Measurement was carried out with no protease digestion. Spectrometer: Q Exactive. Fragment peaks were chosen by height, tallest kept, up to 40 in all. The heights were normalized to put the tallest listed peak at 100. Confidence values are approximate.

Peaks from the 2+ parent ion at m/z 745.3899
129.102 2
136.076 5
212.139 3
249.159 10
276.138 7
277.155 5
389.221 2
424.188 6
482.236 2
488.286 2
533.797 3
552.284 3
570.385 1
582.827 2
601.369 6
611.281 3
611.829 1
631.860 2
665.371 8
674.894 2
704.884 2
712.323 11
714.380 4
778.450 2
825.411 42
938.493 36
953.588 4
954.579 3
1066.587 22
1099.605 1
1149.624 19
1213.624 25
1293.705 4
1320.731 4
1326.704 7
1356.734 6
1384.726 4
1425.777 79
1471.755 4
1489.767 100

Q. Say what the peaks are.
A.
| m/z | ion |
|---|---|
| 482.236 | y4 |
| 611.281 | y5 +E |
| 712.323 | y6 +T |
| 825.411 | y7 +L |
| 938.493 | y8 +I |
| 1066.587 | y9 +K |
| 533.797 | y9(2+) |
| 1213.624 | y10 +M(ox) |
| 1326.704 | y11 +L |
| 277.155 | b2 +YL |
| 424.188 | b3 +M(ox) |
| 552.284 | b4 +K |
| 665.371 | b5 +I |
| 778.450 | b6 +L |
| 582.827 | b9(2+) +TER |
| 1384.726 | b11 +GY |
| 1149.624 | y10-CH4SO |
| 488.286 | b4-CH4SO |
| 601.369 | b5-CH4SO |
| 1320.731 | b11-CH4SO |
| 249.159 | a2 |
| 1356.734 | a11 |
| 1489.767 | prec |
| 276.138 | internal-M(ox)K |
| 389.221 | internal-LM(ox)K |
| 136.076 | imm(Y) |

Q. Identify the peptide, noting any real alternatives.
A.
  YLM(ox)KILTERGYS, probability 99%

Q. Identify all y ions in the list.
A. y4, y5, y6, y7, y8, y9, y10 and y11.